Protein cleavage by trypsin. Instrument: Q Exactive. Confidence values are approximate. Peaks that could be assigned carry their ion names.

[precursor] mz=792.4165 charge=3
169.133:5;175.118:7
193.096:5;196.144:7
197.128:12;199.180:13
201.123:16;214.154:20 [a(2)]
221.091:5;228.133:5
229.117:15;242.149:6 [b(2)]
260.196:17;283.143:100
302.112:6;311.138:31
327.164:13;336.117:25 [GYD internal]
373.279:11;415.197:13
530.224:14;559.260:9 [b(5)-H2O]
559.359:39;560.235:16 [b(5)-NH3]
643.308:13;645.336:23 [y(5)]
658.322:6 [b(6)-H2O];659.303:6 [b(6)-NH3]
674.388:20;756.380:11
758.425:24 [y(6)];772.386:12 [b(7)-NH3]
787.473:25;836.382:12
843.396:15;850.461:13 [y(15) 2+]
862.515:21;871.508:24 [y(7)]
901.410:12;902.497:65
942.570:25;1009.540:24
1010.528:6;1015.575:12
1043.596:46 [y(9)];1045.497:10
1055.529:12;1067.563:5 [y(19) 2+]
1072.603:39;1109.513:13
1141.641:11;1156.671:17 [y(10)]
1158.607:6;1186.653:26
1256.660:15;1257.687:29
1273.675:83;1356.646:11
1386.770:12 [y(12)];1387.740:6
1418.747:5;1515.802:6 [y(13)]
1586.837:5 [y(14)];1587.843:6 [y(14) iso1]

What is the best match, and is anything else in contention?
QIGYDVLAEETITALLNNNRK
Conf.: 90%